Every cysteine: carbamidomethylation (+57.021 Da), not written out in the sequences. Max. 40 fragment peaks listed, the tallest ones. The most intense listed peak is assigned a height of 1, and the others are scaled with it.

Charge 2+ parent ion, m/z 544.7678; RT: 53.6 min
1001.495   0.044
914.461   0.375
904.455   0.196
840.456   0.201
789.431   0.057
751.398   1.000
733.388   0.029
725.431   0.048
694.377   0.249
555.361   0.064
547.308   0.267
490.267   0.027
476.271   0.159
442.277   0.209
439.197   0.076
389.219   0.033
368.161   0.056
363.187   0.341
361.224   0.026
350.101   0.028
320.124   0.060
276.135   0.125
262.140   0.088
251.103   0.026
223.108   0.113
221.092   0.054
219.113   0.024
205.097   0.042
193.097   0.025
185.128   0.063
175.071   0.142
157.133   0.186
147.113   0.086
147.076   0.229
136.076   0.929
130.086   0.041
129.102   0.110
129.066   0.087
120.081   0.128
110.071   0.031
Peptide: SSYGFAITDK (confidence 99%)
PTMs: none; Chemical formula: C49H73N11O17; Calculated mass: 1087.5186 Da; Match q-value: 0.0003; Measured neutral mass: 1087.521 Da; Order not shown by the fragments: none
Fragment annotation: 120.081: imm(F); 129.102: y1-H2O; 130.086: y1-NH3; 136.076: imm(Y); 147.076: a2; 147.113: y1; 175.071: b2; 193.097: internal YG-CO; 205.097: internal GF; 219.113: internal FA; 221.092: internal YG; 223.108: internal SY-CO; 251.103: internal SY; 262.140: y2; 276.135: internal GFA; 320.124: b3-H2O; 363.187: y3; 368.161: internal YGF; 389.219: internal GFAI; 439.197: internal YGFA; 476.271: y4; 547.308: y5; 694.377: y6; 733.388: y7-H2O; 751.398: y7; 914.461: y8; 1001.495: y9
Looks chimeric with: AIDSM[Oxidation]IPIGR, 2+, precursor 544.79. Ions: 185.128: b2; 442.277: y4; 555.361: y5; 789.431: y7; 904.455: y8

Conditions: Digested with trypsin. Source instrument: Orbitrap Exploris 480.